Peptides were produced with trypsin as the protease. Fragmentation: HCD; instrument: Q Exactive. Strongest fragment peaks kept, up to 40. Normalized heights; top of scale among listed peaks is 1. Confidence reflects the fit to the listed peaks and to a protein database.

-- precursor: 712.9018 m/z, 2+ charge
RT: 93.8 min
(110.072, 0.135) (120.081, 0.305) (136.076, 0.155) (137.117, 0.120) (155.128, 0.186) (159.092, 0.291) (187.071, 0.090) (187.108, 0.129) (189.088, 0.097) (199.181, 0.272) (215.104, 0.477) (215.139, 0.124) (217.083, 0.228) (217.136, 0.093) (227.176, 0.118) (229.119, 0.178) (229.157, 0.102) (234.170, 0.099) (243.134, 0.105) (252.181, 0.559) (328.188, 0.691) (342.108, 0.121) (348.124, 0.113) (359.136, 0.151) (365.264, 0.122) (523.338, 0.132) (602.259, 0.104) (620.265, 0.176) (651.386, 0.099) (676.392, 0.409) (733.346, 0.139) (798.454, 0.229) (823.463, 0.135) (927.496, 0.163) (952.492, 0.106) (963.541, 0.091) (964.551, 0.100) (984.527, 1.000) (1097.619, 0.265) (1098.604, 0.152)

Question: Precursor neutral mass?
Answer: Using (m/z − 1.00728) × 2, the mass is 1423.789 Da.

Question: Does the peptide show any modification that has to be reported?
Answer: Yes, specifically a heavy SILAC label on K13.

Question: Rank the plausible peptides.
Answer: VDLLGEFQSALPK(+8.01)
Estimated probability: 0.99
Next best: none found

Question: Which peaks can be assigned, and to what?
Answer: 120.081 immonium F | 137.117 y1-H2O | 155.128 y1 | 187.071 int(GE) | 187.108 a2 | 199.181 int(LL-CO) | 215.104 b2 | 227.176 int(LL) | 229.119 int(DL) | 234.170 y2-H2O | 252.181 y2 | 328.188 b3 | 365.264 y3 | 523.338 y5 | 651.386 y6 | 798.454 y7 | 927.496 y8 | 984.527 y9 | 1097.619 y10

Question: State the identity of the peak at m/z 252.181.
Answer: Peak m/z 252.181 -> y2: the last 2 residues (PK), charge 1+.

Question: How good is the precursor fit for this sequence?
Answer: m/z calculated: 712.8974. Resulting error: +6.2 ppm.

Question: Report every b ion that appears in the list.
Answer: b2 and b3.

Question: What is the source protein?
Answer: Interferon-stimulated 20 kDa exonuclease-like 2 (ISG20L2, Q9H9L3), residues 116 to 128.